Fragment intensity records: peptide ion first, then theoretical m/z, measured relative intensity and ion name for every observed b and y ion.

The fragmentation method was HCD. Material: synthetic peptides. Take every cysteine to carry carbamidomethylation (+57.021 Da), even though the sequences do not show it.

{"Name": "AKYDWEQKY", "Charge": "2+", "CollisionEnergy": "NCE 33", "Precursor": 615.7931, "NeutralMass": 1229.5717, "peak_list": [[1049.51,6.5,"b8"],[1031.45,100.0,"y7"],[921.41,21.5,"b7"],[868.38,47.5,"y6"],[793.35,20.6,"b6"],[753.36,45.6,"y5"],[664.31,18.3,"b5"],[580.27,33.5,"y8 2+"],[567.28,16.3,"y4"],[478.23,28.8,"b4"],[438.23,24.1,"y3"],[363.20,33.1,"b3"],[310.18,68.0,"y2"],[200.14,80.8,"b2"],[182.08,17.7,"y1"]]}

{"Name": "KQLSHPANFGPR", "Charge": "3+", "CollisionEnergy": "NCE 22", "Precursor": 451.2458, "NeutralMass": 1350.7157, "peak_list": [[982.49,1.5,"y9"],[758.39,19.7,"y7"],[661.34,9.3,"y6"],[612.32,45.8,"y11 2+"],[594.34,49.9,"b5"],[590.30,29.1,"y5"],[548.29,23.6,"y10 2+"],[540.78,1.9,"b10 2+"],[512.27,1.6,"b9 2+"],[491.75,4.2,"y9 2+"],[476.26,6.1,"y4"],[457.28,0.8,"b4"],[448.23,6.3,"y8 2+"],[438.74,5.6,"b8 2+"],[381.72,17.5,"b7 2+"],[379.70,100.0,"y7 2+"],[370.24,0.6,"b3"],[346.20,2.5,"b6 2+"],[329.19,5.0,"y3"],[297.67,9.2,"b5 2+"],[272.17,0.5,"y2"],[257.16,0.7,"b2"],[175.12,0.6,"y1"]]}

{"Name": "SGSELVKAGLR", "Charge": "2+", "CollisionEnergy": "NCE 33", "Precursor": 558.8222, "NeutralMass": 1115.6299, "peak_list": [[1029.61,1.0,"y10"],[972.58,4.9,"y9"],[942.53,1.8,"b10"],[885.55,10.5,"y8"],[829.44,1.5,"b9"],[772.42,5.7,"b8"],[756.51,36.5,"y7"],[701.38,0.6,"b7"],[643.42,79.3,"y6"],[573.29,9.8,"b6"],[544.36,100.0,"y5"],[515.31,17.4,"y10 2+"],[486.80,28.1,"y9 2+"],[474.22,26.5,"b5"],[443.28,13.5,"y8 2+"],[416.26,51.9,"y4"],[378.76,11.5,"y7 2+"],[361.14,27.7,"b4"],[345.22,21.1,"y3"],[322.22,2.5,"y6 2+"],[288.20,2.1,"y2"],[272.68,2.4,"y5 2+"],[232.09,14.5,"b3"],[175.12,19.4,"y1"],[145.06,8.9,"b2"]]}

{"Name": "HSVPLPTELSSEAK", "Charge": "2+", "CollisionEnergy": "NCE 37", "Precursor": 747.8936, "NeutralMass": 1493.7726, "peak_list": [[1357.72,2.8,"y13"],[1270.69,4.8,"y12"],[1171.62,32.9,"y11"],[1148.59,0.6,"b11"],[1074.57,5.0,"y10"],[974.53,0.6,"b9"],[961.48,44.2,"y9"],[864.43,3.7,"y8"],[861.45,4.4,"b8"],[763.38,5.1,"y7"],[732.40,1.2,"b7"],[634.34,13.5,"y6"],[534.30,7.2,"b5"],[521.26,17.8,"y5"],[481.25,3.6,"y9 2+"],[434.22,9.5,"y4"],[431.23,0.7,"b8 2+"],[421.22,0.8,"b4"],[347.19,2.0,"y3"],[324.17,29.7,"b3"],[225.10,100.0,"b2"],[218.15,12.8,"y2"],[147.11,7.5,"y1"]]}

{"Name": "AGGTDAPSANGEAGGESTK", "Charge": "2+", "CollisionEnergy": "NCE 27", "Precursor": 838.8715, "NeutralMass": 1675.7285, "peak_list": [[1390.61,5.6,"y15"],[1342.55,1.3,"b16"],[1275.58,10.3,"y14"],[1204.54,100.0,"y13"],[1107.49,8.9,"y12"],[1099.47,1.0,"b13"],[1028.43,1.4,"b12"],[1020.46,6.8,"y11"],[949.42,13.5,"y10"],[842.36,2.1,"b10"],[835.38,11.3,"y9"],[803.35,1.3,"y18 2+"],[778.36,2.2,"y8"],[774.84,2.7,"y17 2+"],[746.33,1.1,"y16 2+"],[728.32,2.7,"b9"],[695.81,1.0,"y15 2+"],[657.28,2.1,"b8"],[649.32,8.6,"y7"],[638.29,8.4,"y14 2+"],[602.78,23.7,"y13 2+"],[578.28,6.8,"y6"],[570.25,2.0,"b7"],[521.26,2.0,"y5"],[473.20,28.2,"b6"],[464.24,1.2,"y4"],[402.16,13.0,"b5"],[335.19,4.9,"y3"],[287.14,4.0,"b4"],[248.16,1.6,"y2"],[186.09,1.7,"b3"],[147.11,1.4,"y1"],[129.07,0.6,"b2"]]}

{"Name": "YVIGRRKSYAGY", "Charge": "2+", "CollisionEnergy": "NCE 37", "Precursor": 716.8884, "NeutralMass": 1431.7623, "peak_list": [[745.45,4.6,"b6"],[635.36,100.0,"y11 2+"],[626.35,11.8,"b11 2+"],[437.27,9.7,"b7 2+"],[263.14,32.5,"b2"],[239.10,9.8,"y2"],[182.08,13.2,"y1"]]}

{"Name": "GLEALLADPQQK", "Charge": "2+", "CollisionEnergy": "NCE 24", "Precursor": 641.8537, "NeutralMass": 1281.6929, "peak_list": [[1136.59,5.3,"b11"],[1112.59,4.8,"y10"],[1008.54,2.0,"b10"],[983.55,21.6,"y9"],[912.51,33.9,"y8"],[799.43,98.9,"y7"],[783.42,8.4,"b8"],[686.35,100.0,"y6"],[668.40,17.6,"b7"],[615.31,50.3,"y5"],[597.36,31.6,"b6"],[556.80,4.2,"y10 2+"],[500.28,84.7,"y4"],[492.28,1.3,"y9 2+"],[484.28,58.4,"b5"],[456.76,2.0,"y8 2+"],[403.23,1.6,"y3"],[400.22,1.9,"y7 2+"],[371.19,46.9,"b4"],[300.16,23.2,"b3"],[275.17,6.3,"y2"],[171.11,25.3,"b2"],[147.11,8.9,"y1"]]}

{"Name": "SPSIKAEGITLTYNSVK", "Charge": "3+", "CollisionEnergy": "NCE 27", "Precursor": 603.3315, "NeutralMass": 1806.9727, "peak_list": [[1097.62,2.8,"b11"],[1095.60,2.0,"y10"],[984.54,21.5,"b10"],[925.50,38.3,"y8"],[883.49,31.3,"b9"],[824.45,41.3,"y7"],[812.45,14.9,"y15 2+"],[781.91,1.2,"b15 2+"],[770.40,26.1,"b8"],[768.94,1.3,"y14 2+"],[713.38,8.8,"b7"],[711.37,100.0,"y6"],[610.32,39.2,"y5"],[599.84,3.7,"b12 2+"],[584.34,2.6,"b6"],[549.31,4.1,"b11 2+"],[513.30,2.6,"b5"],[492.77,21.1,"b10 2+"],[463.25,5.4,"y8 2+"],[447.26,8.3,"y4"],[442.25,6.8,"b9 2+"],[412.73,8.1,"y7 2+"],[385.71,2.8,"b8 2+"],[385.21,1.5,"b4"],[356.19,5.9,"y6 2+"],[333.21,3.4,"y3"],[272.12,2.5,"b3"],[246.18,1.0,"y2"],[185.09,11.6,"b2"],[147.11,9.8,"y1"]]}

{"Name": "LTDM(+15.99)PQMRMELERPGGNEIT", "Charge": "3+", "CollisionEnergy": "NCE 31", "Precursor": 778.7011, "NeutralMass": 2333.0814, "peak_list": [[1085.56,11.8,"y10"],[1060.48,11.8,"y18 2+"],[1051.48,36.0,"b18 2+"],[1002.97,13.0,"y17 2+"],[986.96,10.9,"b17 2+"],[972.47,9.5,"y9"],[929.93,100.0,"b16 2+"],[929.45,47.9,"y16 2+"],[843.43,6.8,"y8"],[751.38,8.0,"y13 2+"],[702.31,9.5,"b6"],[687.33,7.6,"y7"],[477.20,8.7,"b4"],[330.17,21.3,"b3"],[233.15,14.9,"y2"],[215.14,37.0,"b2"],[120.07,33.9,"y1"]]}

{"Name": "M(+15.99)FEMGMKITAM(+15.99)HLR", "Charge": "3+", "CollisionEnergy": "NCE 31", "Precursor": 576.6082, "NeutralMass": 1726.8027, "peak_list": [[985.56,4.6,"y8"],[857.47,20.2,"y7"],[790.89,34.6,"y13 2+"],[744.38,43.7,"y6"],[717.36,100.0,"y12 2+"],[652.84,45.5,"y11 2+"],[643.33,18.7,"y5"],[587.32,29.5,"y10 2+"],[572.30,10.3,"y4"],[558.80,9.4,"y9 2+"],[493.28,8.1,"y8 2+"],[429.24,6.3,"y7 2+"],[425.26,7.2,"y3"],[424.15,17.3,"b3"],[372.69,5.8,"y6 2+"],[295.11,24.8,"b2"],[288.20,4.9,"y2"],[175.12,27.1,"y1"]]}

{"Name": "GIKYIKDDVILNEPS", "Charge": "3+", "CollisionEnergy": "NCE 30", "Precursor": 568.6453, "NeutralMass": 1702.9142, "peak_list": [[1372.78,0.8,"b12"],[1258.74,2.5,"b11"],[1242.66,0.9,"y11"],[1145.66,6.7,"b10"],[1129.57,0.4,"y10"],[1032.57,5.8,"b9"],[933.50,1.5,"b8"],[818.48,0.7,"b7"],[751.42,6.8,"b13 2+"],[703.45,1.2,"b6"],[686.90,7.6,"b12 2+"],[672.36,1.6,"y6"],[629.87,4.1,"b11 2+"],[621.83,1.1,"y11 2+"],[575.36,11.0,"b5"],[573.33,9.8,"b10 2+"],[516.79,4.5,"b9 2+"],[467.26,2.9,"b8 2+"],[462.27,6.1,"b4"],[409.74,0.6,"b7 2+"],[332.15,1.1,"y3"],[299.21,2.4,"b3"],[203.10,100.0,"y2"],[171.11,2.6,"b2"],[106.05,3.0,"y1"]]}

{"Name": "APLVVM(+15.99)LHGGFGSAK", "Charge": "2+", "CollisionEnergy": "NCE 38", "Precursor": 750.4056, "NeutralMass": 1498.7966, "peak_list": [[1331.71,1.9,"y13"],[1218.63,5.2,"y12"],[1119.56,10.2,"y11"],[1020.49,7.2,"y10"],[873.46,20.4,"y9"],[760.37,49.5,"y8"],[627.35,3.4,"b6"],[623.31,71.9,"y7"],[609.82,2.4,"y12 2+"],[566.29,20.7,"y6"],[560.28,3.5,"y11 2+"],[510.75,5.5,"y10 2+"],[509.27,10.9,"y5"],[480.32,6.1,"b5"],[381.25,29.9,"b4"],[380.69,7.5,"y8 2+"],[362.20,14.1,"y4"],[305.18,8.4,"y3"],[282.18,80.4,"b3"],[218.15,18.4,"y2"],[169.10,100.0,"b2"],[147.11,28.6,"y1"]]}

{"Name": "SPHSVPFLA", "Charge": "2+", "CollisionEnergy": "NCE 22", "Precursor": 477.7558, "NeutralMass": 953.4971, "peak_list": [[865.46,10.7,"b8"],[752.37,100.0,"b7"],[605.30,2.4,"b6"],[508.25,16.6,"b5"],[447.26,9.0,"y4"],[433.23,76.4,"b8 2+"],[409.18,0.7,"b4"],[376.69,16.2,"b7 2+"],[350.21,1.1,"y3"],[322.15,0.7,"b3"],[303.16,4.6,"b6 2+"],[203.14,25.9,"y2"],[185.09,0.4,"b2"]]}